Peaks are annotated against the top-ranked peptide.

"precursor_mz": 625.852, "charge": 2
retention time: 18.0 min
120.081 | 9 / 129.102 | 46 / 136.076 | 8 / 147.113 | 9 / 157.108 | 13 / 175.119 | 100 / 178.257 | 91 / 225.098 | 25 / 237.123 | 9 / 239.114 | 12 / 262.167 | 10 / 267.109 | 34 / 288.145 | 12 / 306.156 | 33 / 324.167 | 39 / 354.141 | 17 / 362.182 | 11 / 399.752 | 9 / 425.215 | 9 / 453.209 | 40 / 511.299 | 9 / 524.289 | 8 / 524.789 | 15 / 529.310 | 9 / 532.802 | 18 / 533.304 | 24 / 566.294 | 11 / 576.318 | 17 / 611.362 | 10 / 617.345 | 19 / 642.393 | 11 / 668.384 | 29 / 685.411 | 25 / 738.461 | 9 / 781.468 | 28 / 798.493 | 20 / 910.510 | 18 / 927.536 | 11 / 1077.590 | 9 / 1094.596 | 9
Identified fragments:
- y1-H2O, 157.108
- y1, 175.119
- internal SH, 225.098
- internal HE-CO, 239.114
- internal HE, 267.109
- b3-H2O, 306.156
- b3, 324.167
- internal SHE, 354.141
- y7++, 399.752
- a4, 425.215
- b4, 453.209
- y9-NH3++, 524.289
- y9++, 532.802
- y9++ isotope, 533.304
- b5, 566.294
- y10++, 576.318
- y5-NH3, 611.362
- precursor-NH3++, 617.345
- y6-NH3, 668.384
- y6, 685.411
- y7-NH3, 781.468
- y7, 798.493
- y8-NH3, 910.510
- y8, 927.536
Potential peptides:
1. VSHELGPSLRR - 99%
Elemental formula: C53H91N19O16 | Calculated monoisotopic mass: 1249.6891 Da | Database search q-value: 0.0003 | Stretches of unproven order: G6-R10

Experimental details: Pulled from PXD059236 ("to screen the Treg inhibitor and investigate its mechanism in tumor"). Organism: Homo sapiens. Recorded for this sample: strain: HEK293T expressing RUNX1-Clu-Myc; genotype: overexpression of RUNX1-Clu-Myc; treatment: MG132 then Lanatoside C; dose: MG132 5 µM; time: MG132 1 h, then Lanatoside C 6 h. The digestion used trypsin. Fragmentation by HCD; spectra measured on Orbitrap Fusion Lumos.